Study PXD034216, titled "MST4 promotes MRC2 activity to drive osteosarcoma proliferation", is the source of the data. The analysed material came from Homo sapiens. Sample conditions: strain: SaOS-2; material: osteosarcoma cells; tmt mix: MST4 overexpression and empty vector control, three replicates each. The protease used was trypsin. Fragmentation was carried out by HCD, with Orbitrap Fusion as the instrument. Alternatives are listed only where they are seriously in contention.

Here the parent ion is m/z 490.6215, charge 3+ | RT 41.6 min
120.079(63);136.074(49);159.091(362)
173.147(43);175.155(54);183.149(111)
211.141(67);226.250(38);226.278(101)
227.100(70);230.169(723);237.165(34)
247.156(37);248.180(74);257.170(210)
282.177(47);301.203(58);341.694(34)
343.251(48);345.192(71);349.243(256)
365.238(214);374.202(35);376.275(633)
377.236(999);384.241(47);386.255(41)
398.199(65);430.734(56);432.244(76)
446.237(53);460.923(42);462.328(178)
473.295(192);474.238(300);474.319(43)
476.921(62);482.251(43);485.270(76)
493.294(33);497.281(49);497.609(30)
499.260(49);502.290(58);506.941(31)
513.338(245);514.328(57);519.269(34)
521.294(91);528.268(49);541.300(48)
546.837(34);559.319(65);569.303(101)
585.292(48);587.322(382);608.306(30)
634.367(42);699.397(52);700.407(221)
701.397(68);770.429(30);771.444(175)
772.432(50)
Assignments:
  376.275 y1 +K(tmt)
  513.338 y2 +H
  257.170 y2++
  474.238 b2 +(tmt)-DE
  587.322 b3 +I
  700.407 b4 +I
  771.444 b5 +A
  341.694 y3-NH3++
  159.091 immonium W
  230.169 tag ion
Peptide: (tmt)-DEIIAWHK(tmt) (99%)
Modified residues: a TMT 6/10/11-plex tag on the N-terminus and a TMT 6/10/11-plex tag on K8; Chemical formula: C63[13C]8H110N14[15N]2O17; Monoisotopic mass: 1468.8444 Da; Share of listed intensity explained: 42%; Backbone bonds with an ion: 6 of 7; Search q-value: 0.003; Species: Homo sapiens; Residues the ladder does not order: D1-E2